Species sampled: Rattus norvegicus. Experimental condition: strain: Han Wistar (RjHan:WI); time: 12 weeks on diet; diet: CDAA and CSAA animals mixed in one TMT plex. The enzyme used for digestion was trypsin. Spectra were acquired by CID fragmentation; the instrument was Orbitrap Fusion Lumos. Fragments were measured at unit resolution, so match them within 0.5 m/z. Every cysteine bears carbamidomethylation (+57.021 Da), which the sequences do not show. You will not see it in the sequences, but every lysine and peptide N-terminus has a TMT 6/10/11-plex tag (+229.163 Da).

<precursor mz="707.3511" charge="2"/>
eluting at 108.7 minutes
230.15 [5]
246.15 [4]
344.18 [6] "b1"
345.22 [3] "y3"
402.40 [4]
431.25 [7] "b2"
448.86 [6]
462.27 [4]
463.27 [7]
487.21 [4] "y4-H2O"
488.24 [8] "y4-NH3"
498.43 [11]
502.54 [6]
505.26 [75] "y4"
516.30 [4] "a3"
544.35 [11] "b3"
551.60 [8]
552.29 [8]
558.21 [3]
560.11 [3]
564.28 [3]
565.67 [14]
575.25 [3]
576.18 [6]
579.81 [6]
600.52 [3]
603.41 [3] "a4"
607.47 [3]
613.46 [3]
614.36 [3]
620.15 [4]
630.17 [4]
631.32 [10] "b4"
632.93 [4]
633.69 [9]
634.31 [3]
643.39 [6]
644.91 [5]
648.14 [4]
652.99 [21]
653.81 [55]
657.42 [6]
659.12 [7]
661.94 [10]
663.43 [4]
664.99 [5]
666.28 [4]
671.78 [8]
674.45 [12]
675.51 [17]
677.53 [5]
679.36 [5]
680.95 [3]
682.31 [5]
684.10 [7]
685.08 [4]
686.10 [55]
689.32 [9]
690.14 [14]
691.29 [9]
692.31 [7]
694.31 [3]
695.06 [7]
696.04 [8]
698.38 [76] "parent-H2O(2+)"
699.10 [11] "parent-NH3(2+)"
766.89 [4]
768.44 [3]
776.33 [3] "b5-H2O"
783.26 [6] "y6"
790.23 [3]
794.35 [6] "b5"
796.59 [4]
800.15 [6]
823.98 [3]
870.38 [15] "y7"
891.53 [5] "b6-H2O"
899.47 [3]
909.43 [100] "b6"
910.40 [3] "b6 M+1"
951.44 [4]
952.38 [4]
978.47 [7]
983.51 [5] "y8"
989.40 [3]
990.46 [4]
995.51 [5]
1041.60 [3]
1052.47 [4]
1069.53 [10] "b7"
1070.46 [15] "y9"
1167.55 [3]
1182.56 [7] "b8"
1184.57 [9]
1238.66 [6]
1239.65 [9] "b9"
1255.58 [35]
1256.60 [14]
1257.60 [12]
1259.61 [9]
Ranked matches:
* NSLSYDCIGR - 0.99
Modifications: only the fixed ones
Calculated monoisotopic mass: 1412.6921 Da
Precursor error: -3.2 ppm
Explained intensity: 41%
Taxon: Rattus norvegicus
Measured neutral mass: 1412.688 Da